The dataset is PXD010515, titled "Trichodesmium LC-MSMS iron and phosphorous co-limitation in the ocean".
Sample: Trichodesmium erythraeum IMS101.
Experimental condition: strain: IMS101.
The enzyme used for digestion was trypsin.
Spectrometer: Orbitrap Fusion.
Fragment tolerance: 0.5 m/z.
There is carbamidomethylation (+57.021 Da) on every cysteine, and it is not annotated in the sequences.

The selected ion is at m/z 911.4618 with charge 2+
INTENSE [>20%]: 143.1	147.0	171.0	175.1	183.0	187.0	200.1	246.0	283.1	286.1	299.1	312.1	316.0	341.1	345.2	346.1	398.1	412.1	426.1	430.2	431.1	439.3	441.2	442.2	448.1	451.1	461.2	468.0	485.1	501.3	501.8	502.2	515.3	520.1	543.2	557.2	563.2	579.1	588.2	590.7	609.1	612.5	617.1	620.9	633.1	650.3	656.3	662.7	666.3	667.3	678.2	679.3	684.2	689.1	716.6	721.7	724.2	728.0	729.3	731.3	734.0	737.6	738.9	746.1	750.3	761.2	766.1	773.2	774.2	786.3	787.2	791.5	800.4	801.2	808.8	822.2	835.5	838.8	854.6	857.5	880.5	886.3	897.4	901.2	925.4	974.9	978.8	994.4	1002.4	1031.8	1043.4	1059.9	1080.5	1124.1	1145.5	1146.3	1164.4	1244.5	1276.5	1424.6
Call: VAQVSVEAIFQSAACNK
How sure: good
Modified residues: only the fixed ones
Molecular formula: C78H128N22O26S
Theoretical neutral mass: 1820.9091 Da
Error: -0.0 ppm
Bond coverage: 9 of 16
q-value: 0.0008
Organism: Trichodesmium erythraeum
Precursor neutral mass: 1820.909 Da
Labelled peaks:
* 143.1 = a2
* 147.0 = y1
* 171.0 = b2
* 299.1 = b3
* 398.1 = b4
* 485.1 = b5
* 520.1 = y9(2+)
* 563.2 = y5
* 650.3 = y6
* 897.4 = b9
* 925.4 = y8
* 1424.6 = y13